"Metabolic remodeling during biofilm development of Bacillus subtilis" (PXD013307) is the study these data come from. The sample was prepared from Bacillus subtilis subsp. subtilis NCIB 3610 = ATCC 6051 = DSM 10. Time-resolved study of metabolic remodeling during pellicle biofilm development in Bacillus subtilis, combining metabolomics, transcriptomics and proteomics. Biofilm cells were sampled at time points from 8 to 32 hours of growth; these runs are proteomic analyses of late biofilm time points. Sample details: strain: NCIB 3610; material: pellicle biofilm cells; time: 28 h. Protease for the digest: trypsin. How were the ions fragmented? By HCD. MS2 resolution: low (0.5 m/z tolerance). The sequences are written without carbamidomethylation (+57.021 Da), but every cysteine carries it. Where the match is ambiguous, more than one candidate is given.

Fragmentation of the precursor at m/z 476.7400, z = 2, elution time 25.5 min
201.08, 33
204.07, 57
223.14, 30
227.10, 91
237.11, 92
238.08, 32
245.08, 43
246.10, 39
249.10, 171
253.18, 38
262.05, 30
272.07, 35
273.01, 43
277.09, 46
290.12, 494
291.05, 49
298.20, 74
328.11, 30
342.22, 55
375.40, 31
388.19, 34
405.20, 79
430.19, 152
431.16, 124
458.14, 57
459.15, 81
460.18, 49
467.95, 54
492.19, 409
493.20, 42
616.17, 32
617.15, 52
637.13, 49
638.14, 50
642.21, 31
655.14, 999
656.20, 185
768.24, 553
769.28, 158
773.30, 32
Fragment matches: y2 +DR at 290.12, y3 +D at 405.20, y4 +S at 492.19, y5 +Y at 655.14, y5^2 at 328.11, y6 +I at 768.24, b3 +ALI at 298.20, y2-H2O at 272.07, y2-NH3 at 273.01, y3-NH3 at 388.19, y5-NH3 at 638.14, y4 13C at 493.20, y5 13C at 656.20, y6 13C at 769.28
Assignment: ALIYSDDR (confident)
Chemical formula: C41H65N11O15; Calculated monoisotopic mass: 951.4662 Da; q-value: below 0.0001; Protein: Probable 3-hydroxyacyl-CoA dehydrogenase (fadN, O32178); Taxon: Bacillus subtilis